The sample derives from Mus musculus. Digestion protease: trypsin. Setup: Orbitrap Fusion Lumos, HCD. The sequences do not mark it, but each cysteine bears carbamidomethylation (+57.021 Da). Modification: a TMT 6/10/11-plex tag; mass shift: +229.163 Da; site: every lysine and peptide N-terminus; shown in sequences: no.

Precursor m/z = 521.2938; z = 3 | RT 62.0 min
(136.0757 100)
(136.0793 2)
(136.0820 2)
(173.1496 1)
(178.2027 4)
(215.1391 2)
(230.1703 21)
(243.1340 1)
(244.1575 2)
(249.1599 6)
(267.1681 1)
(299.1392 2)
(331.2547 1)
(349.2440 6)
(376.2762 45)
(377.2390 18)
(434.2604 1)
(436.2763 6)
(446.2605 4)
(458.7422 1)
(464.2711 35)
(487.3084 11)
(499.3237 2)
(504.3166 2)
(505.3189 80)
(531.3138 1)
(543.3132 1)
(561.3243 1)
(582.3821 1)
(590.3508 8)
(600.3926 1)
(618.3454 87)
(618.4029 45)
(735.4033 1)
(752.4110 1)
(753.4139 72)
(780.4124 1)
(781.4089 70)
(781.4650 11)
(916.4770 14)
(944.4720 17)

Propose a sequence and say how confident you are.
FSPGYYLEK (confidence 0.99)

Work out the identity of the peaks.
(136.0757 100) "immonium Y"
(136.0793 2) "?"
(136.0820 2) "?"
(173.1496 1) "?"
(178.2027 4) "?"
(215.1391 2) "internal-LE-CO"
(230.1703 21) "cleaved tag"
(243.1340 1) "internal-LE"
(244.1575 2) "y(2)-H2O^2+"
(249.1599 6) "?"
(267.1681 1) "?"
(299.1392 2) "?"
(331.2547 1) "?"
(349.2440 6) "a(1)"
(376.2762 45) "y(1)"
(377.2390 18) "b(1)"
(434.2604 1) "?"
(436.2763 6) "a(2)"
(446.2605 4) "b(2)-H2O"
(458.7422 1) "?"
(464.2711 35) "b(2)"
(487.3084 11) "y(2)-H2O"
(499.3237 2) "?"
(504.3166 2) "?"
(505.3189 80) "y(2)"
(531.3138 1) "?"
(543.3132 1) "b(3)-H2O"
(561.3243 1) "b(3)"
(582.3821 1) "?"
(590.3508 8) "a(4)"
(600.3926 1) "y(3)-H2O"
(618.3454 87) "b(4)"
(618.4029 45) "y(3)"
(735.4033 1) "?"
(752.4110 1) "?"
(753.4139 72) "a(5)"
(780.4124 1) "?"
(781.4089 70) "b(5)"
(781.4650 11) "y(4)"
(916.4770 14) "a(6)"
(944.4720 17) "b(6)"

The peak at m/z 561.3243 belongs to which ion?
m/z 561.3243 = b(3); the first 3 residues (FSP), charge 1+.